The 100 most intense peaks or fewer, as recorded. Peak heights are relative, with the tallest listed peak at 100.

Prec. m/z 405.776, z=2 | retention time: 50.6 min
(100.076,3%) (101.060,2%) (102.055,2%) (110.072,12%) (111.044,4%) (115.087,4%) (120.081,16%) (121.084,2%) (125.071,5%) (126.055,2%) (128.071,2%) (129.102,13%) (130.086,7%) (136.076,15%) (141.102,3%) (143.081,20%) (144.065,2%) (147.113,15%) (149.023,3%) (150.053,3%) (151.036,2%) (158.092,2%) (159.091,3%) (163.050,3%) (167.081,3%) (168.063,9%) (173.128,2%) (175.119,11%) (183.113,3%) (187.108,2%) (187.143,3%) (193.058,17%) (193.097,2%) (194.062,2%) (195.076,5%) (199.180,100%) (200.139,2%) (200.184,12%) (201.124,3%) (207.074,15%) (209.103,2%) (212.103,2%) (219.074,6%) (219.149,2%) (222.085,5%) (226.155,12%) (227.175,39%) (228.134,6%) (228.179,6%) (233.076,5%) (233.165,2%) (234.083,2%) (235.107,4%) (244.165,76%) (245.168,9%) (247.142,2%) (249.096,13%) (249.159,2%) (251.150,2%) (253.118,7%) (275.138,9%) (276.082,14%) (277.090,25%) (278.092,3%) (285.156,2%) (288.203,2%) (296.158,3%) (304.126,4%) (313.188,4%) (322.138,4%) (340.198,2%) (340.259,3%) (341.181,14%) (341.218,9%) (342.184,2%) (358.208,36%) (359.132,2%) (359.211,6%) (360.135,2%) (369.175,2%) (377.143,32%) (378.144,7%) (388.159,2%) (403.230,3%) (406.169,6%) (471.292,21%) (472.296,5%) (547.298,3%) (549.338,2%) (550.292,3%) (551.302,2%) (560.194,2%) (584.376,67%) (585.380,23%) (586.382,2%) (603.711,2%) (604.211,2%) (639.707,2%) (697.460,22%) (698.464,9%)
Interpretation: LLLINPK
Certainty: 25%
Lower-ranked matches: LLLNIPK (confidence 25%); LILNIPK (confidence 25%)
Neutral mass: 809.537 Da
Matched peaks under the best match:
199.180  a2
244.165  y2
584.376  y5
227.175  b2
358.208  y3
585.380  y5 isotope
697.460  y6
471.292  y4
147.113  y1
341.181  y3-NH3
129.102  y1-H2O
200.184  a2 isotope
226.155  y2-H2O
245.168  y2 isotope
341.218  int. LIN
698.464  y6 isotope
130.086  y1-NH3
359.211  y3 isotope
228.134  int. IN
228.179  b2 isotope
472.296  y4 isotope
340.259  b3
342.184  y3-NH3 isotope
586.382  y5 2nd isotope
212.103  int. NP
200.139  int. IN-CO
340.198  y3-H2O

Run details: Source species: Drosophila melanogaster. Peptides were generated by digestion with trypsin. Instrument: Q Exactive, HCD.